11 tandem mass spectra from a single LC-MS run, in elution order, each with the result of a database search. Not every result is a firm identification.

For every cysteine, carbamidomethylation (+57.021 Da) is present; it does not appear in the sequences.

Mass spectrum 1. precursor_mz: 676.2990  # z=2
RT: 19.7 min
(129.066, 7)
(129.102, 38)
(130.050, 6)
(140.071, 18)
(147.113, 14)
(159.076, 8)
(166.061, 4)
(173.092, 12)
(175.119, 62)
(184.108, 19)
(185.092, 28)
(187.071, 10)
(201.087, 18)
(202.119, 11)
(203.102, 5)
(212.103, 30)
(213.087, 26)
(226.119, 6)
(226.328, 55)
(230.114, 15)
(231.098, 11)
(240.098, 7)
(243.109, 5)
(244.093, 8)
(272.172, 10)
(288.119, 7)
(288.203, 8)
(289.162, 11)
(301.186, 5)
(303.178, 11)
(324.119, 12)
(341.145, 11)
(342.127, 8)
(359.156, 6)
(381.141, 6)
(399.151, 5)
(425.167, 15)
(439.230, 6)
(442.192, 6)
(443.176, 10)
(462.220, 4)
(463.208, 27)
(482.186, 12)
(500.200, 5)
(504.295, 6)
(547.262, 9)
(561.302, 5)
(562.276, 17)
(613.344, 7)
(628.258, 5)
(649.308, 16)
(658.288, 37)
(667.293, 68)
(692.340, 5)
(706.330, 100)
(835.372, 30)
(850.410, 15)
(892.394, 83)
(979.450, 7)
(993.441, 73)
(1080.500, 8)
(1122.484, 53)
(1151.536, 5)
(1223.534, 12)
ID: QTETGEGSVCQR, confident
Matched intensity: 63%
Species: Rattus norvegicus
Peak annotations: TG internal = 159.076, y1 = 175.119, GE internal = 187.071, a2 = 202.119, TE-CO internal = 203.102, b2-H2O = 212.103, b2-NH3 = 213.087, b2 = 230.114, TE internal = 231.098, GEG internal = 244.093, ETG internal = 288.119, y2 = 303.178, b3-H2O = 341.145, b3-NH3 = 342.127, b3 = 359.156, b4-H2O = 442.192, b4-NH3 = 443.176, y3 = 463.208, b5-NH3 = 500.200, y4 = 562.276, b6-H2O = 628.258, y5 = 649.308, parent-H2O²⁺ = 667.293, y6 = 706.330, y7 = 835.372, y8 = 892.394, y9 = 993.441, y10 = 1122.484, y11 = 1223.534

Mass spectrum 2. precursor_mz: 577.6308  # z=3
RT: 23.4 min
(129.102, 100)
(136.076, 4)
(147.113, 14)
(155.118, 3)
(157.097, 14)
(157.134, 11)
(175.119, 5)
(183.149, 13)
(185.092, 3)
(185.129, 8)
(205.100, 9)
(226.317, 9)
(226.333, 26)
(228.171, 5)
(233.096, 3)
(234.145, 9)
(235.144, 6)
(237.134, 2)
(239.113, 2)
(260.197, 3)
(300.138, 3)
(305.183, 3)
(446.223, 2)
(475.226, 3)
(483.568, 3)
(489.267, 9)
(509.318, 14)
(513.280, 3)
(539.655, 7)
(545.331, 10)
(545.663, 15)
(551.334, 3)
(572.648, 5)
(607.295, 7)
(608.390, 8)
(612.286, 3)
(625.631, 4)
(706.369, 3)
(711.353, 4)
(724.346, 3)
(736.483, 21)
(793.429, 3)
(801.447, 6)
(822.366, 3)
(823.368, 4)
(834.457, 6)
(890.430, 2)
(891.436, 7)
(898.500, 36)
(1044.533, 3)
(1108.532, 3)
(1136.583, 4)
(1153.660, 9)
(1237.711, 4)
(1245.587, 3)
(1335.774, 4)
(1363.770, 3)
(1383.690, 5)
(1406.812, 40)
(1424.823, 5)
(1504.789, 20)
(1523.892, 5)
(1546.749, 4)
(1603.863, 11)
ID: ALVTTHHLM(ox)VHGNER, fairly confident
Matched intensity: 9%
Species: Rattus norvegicus
Peak annotations: a2 = 157.134, y1 = 175.119, b2 = 185.129, y4 = 475.226, y5 = 612.286, y6 = 711.353, y12²⁺ = 724.346, y9-CH4SO = 1044.533, y9 = 1108.532, y10 = 1245.587, y12-CH4SO = 1383.690, y13 = 1546.749

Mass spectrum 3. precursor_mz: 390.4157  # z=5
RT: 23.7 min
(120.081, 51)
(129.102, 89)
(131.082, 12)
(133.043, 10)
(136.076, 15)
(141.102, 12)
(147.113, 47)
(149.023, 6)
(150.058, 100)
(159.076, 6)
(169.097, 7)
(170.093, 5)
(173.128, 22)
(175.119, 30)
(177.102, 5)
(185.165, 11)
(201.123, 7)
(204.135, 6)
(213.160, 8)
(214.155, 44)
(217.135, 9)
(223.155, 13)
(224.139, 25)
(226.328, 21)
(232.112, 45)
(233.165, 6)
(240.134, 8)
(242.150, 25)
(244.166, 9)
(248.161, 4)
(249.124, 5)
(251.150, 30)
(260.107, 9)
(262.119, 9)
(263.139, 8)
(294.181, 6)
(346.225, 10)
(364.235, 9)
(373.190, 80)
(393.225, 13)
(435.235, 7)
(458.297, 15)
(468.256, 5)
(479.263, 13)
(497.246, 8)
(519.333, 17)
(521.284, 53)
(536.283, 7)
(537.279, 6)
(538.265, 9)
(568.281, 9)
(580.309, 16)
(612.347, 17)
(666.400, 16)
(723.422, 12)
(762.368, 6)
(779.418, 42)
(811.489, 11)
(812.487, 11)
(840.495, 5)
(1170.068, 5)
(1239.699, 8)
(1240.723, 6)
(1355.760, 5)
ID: HLLDNDGKDKPEKPLTK, confident
Matched intensity: 23%
Species: Rattus norvegicus
Peak annotations: y1-H2O = 129.102, y1 = 147.113, a2 = 223.155, b4²⁺ = 240.134, y2 = 248.161, b2 = 251.150, b3-H2O = 346.225, b3 = 364.235, y4 = 458.297, b4 = 479.263, y7 = 812.487, y11 = 1240.723, y12 = 1355.760

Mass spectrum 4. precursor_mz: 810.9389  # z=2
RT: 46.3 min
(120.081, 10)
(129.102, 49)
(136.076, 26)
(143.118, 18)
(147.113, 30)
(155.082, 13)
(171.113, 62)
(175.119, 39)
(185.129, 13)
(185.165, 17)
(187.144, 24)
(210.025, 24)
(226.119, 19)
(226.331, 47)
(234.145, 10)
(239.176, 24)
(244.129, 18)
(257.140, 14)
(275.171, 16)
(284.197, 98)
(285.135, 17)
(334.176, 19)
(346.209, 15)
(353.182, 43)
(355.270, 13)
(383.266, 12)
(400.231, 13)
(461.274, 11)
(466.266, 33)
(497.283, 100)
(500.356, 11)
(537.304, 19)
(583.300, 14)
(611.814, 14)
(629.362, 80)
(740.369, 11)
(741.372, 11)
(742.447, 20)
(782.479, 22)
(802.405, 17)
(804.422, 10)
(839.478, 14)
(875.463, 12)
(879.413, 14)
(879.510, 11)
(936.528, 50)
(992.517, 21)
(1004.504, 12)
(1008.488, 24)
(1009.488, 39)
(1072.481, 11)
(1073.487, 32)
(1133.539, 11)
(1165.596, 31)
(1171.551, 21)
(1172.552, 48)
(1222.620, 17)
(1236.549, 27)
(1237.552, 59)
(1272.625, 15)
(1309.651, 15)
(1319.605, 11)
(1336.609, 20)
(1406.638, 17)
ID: VGSLDNVGHLPAGGTVK, fairly confident
Matched intensity: 19%
Species: Rattus norvegicus
Peak annotations: a2 = 129.102, y1 = 147.113, b3-H2O = 226.119, b3 = 244.129, y5 = 461.274, y7 = 629.362, y8 = 742.447, y9 = 879.510, y10 = 936.528, b10 = 992.517
Apparently also in the isolation window: VALVYGQM(ox)NEPPGAR (2+), giving b2 = 171.113, y1 = 175.119, b3 = 284.197, b4 = 383.266, y4 = 400.231, y5 = 497.283, y7 = 740.369, y10 = 1072.481

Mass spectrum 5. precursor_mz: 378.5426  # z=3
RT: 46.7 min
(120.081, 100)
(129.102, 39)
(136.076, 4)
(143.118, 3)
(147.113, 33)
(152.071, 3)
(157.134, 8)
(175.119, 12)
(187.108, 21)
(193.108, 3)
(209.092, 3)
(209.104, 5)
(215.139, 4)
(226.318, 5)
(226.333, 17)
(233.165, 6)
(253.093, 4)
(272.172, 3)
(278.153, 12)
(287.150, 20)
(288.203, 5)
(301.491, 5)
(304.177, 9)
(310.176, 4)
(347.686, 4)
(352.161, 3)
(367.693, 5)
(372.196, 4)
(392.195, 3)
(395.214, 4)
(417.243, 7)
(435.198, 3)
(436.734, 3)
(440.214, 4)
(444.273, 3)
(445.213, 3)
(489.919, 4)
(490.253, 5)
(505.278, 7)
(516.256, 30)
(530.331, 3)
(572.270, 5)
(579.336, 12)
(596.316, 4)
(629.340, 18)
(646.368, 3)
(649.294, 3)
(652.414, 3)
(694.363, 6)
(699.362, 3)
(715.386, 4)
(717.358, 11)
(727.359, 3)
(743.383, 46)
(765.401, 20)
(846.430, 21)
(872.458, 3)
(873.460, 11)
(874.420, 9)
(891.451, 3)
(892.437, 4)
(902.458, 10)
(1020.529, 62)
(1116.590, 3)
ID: LFRPDLNMK, confident
Matched intensity: 49%
Peak annotations: Imm-F = 120.081, y1-H2O = 129.102, y1 = 147.113, a2 = 233.165, y2 = 278.153, y3 = 392.195, PDLN internal = 440.214, y4 = 505.278, FRPD internal = 516.256, b5 = 629.340, y6 = 717.358, y7 = 873.460, y8 = 1020.529

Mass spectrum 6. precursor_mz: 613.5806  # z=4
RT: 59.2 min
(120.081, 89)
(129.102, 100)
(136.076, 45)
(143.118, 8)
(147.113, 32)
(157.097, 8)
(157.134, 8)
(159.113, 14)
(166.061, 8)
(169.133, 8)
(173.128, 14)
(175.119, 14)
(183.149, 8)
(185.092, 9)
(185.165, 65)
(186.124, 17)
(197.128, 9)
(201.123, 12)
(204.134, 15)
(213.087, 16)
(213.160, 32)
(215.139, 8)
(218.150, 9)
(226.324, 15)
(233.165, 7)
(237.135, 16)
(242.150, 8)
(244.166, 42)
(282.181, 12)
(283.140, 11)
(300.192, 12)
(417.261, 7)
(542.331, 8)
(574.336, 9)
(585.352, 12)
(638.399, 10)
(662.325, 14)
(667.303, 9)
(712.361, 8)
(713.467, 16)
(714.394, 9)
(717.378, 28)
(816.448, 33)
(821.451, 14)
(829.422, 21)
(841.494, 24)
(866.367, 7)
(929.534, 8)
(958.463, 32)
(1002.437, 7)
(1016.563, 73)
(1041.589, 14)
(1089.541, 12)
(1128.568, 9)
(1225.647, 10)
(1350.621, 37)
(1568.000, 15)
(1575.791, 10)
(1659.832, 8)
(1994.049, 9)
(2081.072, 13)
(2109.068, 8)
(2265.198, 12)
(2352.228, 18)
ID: VSYARPSSASIRDANLYVSGLPK, tentative
Peak annotations: y1-H2O = 129.102, Imm-Y = 136.076, y1 = 147.113, a2 = 159.113, y5-H2O²⁺ = 242.150, y2 = 244.166, b15 = 1575.791, y21 = 2265.198, y22 = 2352.228
Apparently also in the isolation window: LRFPAEDEFPDLSSHNNHMAK (4+), giving y2 = 218.150, b3 = 417.261, b5 = 585.352, b6 = 714.394, b7 = 829.422, b8 = 958.463, y12 = 1350.621

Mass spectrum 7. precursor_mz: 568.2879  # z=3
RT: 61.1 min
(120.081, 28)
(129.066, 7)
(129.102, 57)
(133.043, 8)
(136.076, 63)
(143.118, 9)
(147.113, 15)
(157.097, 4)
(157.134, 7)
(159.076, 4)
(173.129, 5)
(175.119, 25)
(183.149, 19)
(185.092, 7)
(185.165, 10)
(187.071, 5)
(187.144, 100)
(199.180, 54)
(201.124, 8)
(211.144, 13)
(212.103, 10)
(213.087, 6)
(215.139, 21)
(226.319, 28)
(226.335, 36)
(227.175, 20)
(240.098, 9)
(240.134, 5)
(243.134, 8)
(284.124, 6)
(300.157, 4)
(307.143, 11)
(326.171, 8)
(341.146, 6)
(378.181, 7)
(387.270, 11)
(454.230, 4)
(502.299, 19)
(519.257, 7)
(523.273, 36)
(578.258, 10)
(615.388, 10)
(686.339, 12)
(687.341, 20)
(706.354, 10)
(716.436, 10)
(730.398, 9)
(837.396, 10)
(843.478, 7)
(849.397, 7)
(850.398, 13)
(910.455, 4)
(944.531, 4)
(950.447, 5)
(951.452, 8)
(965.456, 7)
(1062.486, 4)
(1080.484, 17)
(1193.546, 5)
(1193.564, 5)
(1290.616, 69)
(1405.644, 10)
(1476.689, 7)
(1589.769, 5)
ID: ILADPLDQMKAEACK, confident
Matched intensity: 35%
Species: Rattus norvegicus
Peak annotations: y1-H2O = 129.102, Imm-C(cam) = 133.043, y1 = 147.113, a2 = 199.180, b2 = 227.175, ADP internal = 284.124, LAD internal = 300.157, y2 = 307.143, DPL internal = 326.171, y3 = 378.181, PLDQ internal = 454.230, y5 = 578.258, y6 = 706.354, y7 = 837.396, y8 = 965.456, y9 = 1080.484, y10 = 1193.564, y11 = 1290.616, y12 = 1405.644, y13 = 1476.689, y14 = 1589.769

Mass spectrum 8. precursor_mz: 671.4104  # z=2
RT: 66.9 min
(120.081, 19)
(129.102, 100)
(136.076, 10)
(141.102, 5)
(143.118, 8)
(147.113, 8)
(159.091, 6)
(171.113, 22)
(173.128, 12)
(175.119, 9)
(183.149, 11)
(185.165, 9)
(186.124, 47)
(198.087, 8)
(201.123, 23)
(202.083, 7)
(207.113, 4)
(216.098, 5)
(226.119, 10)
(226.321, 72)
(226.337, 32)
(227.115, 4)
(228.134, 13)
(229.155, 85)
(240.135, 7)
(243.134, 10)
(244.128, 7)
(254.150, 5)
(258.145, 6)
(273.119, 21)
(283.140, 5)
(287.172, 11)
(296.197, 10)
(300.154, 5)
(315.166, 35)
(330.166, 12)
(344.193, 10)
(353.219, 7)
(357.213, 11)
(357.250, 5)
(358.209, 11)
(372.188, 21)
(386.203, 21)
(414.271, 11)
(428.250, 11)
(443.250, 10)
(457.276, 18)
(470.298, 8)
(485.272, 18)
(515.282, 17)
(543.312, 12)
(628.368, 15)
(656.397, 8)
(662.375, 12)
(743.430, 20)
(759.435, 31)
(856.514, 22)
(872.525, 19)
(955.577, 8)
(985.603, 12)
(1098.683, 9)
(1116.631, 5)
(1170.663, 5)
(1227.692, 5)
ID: DKLILPSIISSR, fairly confident
Matched intensity: 13%
Species: Rattus norvegicus
Peak annotations: y1 = 175.119, b2-H2O = 226.119, b2 = 244.128, b3 = 357.213, y8-NH3²⁺ = 428.250, b4 = 470.298, y6 = 662.375, y7 = 759.435, y8 = 872.525, y9 = 985.603, y10 = 1098.683
Apparently also in the isolation window: LGGSAVISLEGKPL (2+), giving b2 = 171.113, b3 = 228.134, y2 = 229.155, b4 = 315.166, y3 = 357.250, b5 = 386.203, y4 = 414.271, b6 = 485.272, y5 = 543.312, y6 = 656.397, y7 = 743.430, y8 = 856.514, y9 = 955.577, y13 = 1227.692

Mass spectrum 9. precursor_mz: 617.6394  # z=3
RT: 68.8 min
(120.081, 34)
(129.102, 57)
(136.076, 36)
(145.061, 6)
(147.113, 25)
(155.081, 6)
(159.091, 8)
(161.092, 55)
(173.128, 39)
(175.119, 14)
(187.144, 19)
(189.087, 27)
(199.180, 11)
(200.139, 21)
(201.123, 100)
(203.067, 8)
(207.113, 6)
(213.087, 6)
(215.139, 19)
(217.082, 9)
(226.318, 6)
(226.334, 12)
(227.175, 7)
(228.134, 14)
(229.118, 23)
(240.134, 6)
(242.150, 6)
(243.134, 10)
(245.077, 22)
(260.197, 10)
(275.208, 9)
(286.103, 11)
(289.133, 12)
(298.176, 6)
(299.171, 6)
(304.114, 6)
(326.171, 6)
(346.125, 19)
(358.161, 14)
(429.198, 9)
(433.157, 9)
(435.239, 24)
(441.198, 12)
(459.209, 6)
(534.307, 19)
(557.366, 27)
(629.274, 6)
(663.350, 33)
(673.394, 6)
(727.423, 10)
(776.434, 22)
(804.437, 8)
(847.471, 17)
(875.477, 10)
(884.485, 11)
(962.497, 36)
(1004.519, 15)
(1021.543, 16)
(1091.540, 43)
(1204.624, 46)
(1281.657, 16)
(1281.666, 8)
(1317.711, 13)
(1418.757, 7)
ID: TSDETLLEDAIEVCKK, confident
Matched intensity: 45%
Species: Rattus norvegicus
Peak annotations: y1-H2O = 129.102, y1 = 147.113, a2 = 161.092, b2 = 189.087, y2 = 275.208, b3-H2O = 286.103, b3 = 304.114, DET internal = 346.125, LED internal = 358.161, LEDA internal = 429.198, b4 = 433.157, y3 = 435.239, DETL internal = 459.209, y4 = 534.307, b6-H2O = 629.274, y5 = 663.350, y6 = 776.434, y7 = 847.471, y8 = 962.497, y9 = 1091.540, y10 = 1204.624, y11 = 1317.711, y12 = 1418.757

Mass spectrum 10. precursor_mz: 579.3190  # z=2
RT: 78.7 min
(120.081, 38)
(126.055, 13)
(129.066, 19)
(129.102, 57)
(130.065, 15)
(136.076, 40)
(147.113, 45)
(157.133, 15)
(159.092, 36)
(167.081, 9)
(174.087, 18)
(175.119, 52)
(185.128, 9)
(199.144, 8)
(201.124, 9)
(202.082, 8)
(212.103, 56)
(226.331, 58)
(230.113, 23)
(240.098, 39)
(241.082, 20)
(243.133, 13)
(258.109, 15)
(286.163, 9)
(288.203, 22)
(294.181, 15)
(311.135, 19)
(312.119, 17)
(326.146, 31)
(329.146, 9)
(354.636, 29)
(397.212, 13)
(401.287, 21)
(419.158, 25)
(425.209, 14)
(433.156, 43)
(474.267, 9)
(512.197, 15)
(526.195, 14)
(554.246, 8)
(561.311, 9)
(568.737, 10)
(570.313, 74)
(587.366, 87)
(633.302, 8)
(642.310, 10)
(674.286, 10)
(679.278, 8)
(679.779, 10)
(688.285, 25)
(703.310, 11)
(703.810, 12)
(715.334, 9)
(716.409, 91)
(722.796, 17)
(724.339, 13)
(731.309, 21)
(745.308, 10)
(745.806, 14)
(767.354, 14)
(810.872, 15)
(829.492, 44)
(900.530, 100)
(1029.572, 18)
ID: QEALEWLLR, confident
Matched intensity: 47%
Species: Rattus norvegicus
Peak annotations: AL-CO internal = 157.133, Imm-W = 159.092, y1 = 175.119, AL internal = 185.128, a2 = 230.113, b2-H2O = 240.098, b2-NH3 = 241.082, LE internal = 243.133, b2 = 258.109, y2 = 288.203, b3-H2O = 311.135, b3-NH3 = 312.119, b3 = 329.146, y3 = 401.287, b5-NH3 = 554.246, parent-H2O²⁺ = 570.313, y4 = 587.366, y5 = 716.409, y6 = 829.492, y7 = 900.530, y8 = 1029.572

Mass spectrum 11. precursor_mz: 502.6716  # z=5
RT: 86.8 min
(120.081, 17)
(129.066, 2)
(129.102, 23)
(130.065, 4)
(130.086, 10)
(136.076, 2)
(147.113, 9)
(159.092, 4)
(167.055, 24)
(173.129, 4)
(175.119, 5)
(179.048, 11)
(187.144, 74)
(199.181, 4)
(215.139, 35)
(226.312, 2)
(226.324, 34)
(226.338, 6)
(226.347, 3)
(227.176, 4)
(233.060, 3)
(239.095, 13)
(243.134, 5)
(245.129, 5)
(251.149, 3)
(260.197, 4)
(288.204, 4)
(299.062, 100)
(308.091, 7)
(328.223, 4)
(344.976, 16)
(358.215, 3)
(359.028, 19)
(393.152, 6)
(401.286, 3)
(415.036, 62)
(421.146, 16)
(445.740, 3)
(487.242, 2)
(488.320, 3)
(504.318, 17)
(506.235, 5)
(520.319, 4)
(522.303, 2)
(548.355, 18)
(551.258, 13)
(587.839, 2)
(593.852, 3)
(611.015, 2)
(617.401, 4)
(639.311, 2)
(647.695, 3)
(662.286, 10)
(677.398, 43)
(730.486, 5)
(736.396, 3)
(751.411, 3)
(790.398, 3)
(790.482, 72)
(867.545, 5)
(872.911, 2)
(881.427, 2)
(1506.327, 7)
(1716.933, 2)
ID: EGDHLQISKEWFTAHIIPFLK, fairly confident
Matched intensity: 18%
Species: Rattus norvegicus
Peak annotations: Imm-F = 120.081, y1-H2O = 129.102, y1-NH3 = 130.086, y1 = 147.113, Imm-W = 159.092, y2 = 260.197, b4-H2O = 421.146, y4 = 504.318, y9²⁺ = 520.319, y10²⁺ = 593.852, y5 = 617.401, b6-H2O = 662.286, y6 = 730.486, y12²⁺ = 751.411, y7 = 867.545, b15-H2O²⁺ = 881.427, y14 = 1716.933
Apparently also in the isolation window: TLIEFLLR (2+), giving y1 = 175.119, b2 = 215.139, y2 = 288.204, b3 = 328.223, y3 = 401.286, y4 = 548.355, y5 = 677.398, y6 = 790.482

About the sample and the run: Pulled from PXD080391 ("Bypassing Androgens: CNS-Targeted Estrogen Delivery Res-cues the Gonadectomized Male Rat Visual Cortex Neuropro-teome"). Sample origin: Rattus norvegicus. The sample: strain: Brown Norway; material: visual cortex; treatment: orchiectomy. Enzymatic digestion was performed using trypsin. Tandem mass spectra were obtained on Orbitrap Exploris 480.